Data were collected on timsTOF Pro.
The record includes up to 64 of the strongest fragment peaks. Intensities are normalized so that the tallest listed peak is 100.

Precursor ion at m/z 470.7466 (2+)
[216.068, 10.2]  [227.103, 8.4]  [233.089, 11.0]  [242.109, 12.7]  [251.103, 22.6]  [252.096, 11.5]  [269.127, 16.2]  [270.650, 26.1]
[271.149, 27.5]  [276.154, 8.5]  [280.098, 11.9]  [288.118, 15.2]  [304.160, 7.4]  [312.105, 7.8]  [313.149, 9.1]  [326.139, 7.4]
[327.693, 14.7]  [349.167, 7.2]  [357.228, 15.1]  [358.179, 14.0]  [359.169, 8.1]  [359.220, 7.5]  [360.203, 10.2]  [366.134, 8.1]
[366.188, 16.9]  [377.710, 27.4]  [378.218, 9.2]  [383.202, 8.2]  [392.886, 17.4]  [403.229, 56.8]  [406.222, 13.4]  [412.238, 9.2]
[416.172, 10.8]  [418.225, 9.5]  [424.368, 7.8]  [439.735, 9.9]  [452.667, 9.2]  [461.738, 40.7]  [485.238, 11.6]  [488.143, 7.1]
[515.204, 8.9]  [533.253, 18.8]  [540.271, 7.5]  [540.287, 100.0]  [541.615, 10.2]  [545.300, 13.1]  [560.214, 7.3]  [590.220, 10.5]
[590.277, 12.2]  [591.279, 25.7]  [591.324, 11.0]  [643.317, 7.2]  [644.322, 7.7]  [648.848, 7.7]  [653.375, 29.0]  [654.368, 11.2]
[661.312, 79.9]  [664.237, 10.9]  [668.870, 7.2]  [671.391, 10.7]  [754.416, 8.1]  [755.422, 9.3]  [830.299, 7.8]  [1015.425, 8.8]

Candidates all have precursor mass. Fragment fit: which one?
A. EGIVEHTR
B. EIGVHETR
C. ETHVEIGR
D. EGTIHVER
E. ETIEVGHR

D fits best.

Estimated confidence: 99%
Interpreted peaks: 270.650 -> y4(2+), 288.118 -> b3, 304.160 -> y2, 377.710 -> y6(2+), 403.229 -> y3, 406.222 -> y7(2+), 461.738 -> precursor-18(2+), 540.287 -> y4, 653.375 -> y5, 754.416 -> y6